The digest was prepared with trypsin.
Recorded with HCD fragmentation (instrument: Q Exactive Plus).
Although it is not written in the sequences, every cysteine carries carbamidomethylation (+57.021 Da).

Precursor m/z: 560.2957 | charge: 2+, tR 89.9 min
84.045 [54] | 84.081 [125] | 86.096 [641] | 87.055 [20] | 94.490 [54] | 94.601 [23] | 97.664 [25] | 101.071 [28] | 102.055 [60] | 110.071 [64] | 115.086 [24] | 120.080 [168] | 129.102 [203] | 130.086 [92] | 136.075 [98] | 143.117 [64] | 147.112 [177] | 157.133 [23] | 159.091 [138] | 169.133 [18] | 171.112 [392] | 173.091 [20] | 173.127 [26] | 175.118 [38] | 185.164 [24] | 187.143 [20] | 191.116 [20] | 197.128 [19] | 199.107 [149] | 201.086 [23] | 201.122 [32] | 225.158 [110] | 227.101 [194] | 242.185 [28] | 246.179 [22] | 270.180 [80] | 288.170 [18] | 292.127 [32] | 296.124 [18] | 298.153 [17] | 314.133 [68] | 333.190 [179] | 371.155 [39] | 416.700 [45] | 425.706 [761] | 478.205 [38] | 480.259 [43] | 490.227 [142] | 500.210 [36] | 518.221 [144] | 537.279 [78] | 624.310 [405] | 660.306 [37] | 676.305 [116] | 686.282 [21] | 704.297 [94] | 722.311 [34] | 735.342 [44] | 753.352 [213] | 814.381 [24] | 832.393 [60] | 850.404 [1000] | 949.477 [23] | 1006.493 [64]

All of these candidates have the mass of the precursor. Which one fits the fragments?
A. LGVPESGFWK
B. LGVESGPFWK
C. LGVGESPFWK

A
The matched b and y ions number 12 for A, 9 for B and 9 for C.

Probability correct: 99%
Assignments: 147.112 -> y1 +K | 333.190 -> y2 +W | 480.259 -> y3 +F | 537.279 -> y4 +G | 624.310 -> y5 +S | 753.352 -> y6 +E | 850.404 -> y7 +P | 425.706 -> y7++ | 949.477 -> y8 +V | 1006.493 -> y9 +G | 171.112 -> b2 +LG | 270.180 -> b3 +V | 129.102 -> y1-H2O | 130.086 -> y1-NH3 | 735.342 -> y6-H2O | 832.393 -> y7-H2O | 416.700 -> y7-H2O++ | 143.117 -> a2 | 242.185 -> a3 | 169.133 -> internal-VP-CO | 197.128 -> internal-VP | 199.107 -> internal-PE-CO | 227.101 -> internal-PE | 292.127 -> internal-SGF | 296.124 -> internal-PES-H2O | 314.133 -> internal-PES | 371.155 -> internal-PESG | 478.205 -> internal-SGFW | 518.221 -> internal-PESGF | 704.297 -> internal-PESGFW | 84.045 -> imm(E-H2O) | 84.081 -> imm(K-NH3) | 86.096 -> imm(L/I) | 102.055 -> imm(E) | 120.080 -> imm(F) | 159.091 -> imm(W)